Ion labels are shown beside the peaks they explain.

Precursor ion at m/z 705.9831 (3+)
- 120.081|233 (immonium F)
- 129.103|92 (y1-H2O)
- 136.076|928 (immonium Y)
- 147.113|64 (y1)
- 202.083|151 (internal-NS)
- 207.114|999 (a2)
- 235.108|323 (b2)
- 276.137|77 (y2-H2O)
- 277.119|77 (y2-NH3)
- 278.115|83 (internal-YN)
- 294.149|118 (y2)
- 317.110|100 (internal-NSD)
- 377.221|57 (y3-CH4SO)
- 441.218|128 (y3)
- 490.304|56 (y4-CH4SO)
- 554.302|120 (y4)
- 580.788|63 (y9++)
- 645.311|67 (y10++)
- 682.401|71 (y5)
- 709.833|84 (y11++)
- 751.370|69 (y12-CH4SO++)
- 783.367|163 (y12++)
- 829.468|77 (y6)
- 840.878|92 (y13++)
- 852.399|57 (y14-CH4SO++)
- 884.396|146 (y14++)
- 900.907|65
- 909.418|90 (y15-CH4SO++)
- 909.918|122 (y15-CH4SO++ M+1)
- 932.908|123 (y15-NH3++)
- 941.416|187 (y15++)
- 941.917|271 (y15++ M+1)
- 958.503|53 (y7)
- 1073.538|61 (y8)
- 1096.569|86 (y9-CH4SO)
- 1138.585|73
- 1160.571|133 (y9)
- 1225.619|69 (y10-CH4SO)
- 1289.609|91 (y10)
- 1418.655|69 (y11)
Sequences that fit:
1. AYNSDFEESDEFKLFM(+15.99)K	0.99
Modified residues: oxidation on M16 | Formula: C95H134N20O33S | Theoretical neutral mass: 2114.9143 Da | Mass error: +6.2 ppm | Explained intensity: 98% | Bond coverage: 15 of 16 | Species: Homo sapiens | Precursor neutral mass: 2114.927 Da

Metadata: Species: Homo sapiens. Enzyme: trypsin. Ion dissociation was performed by HCD.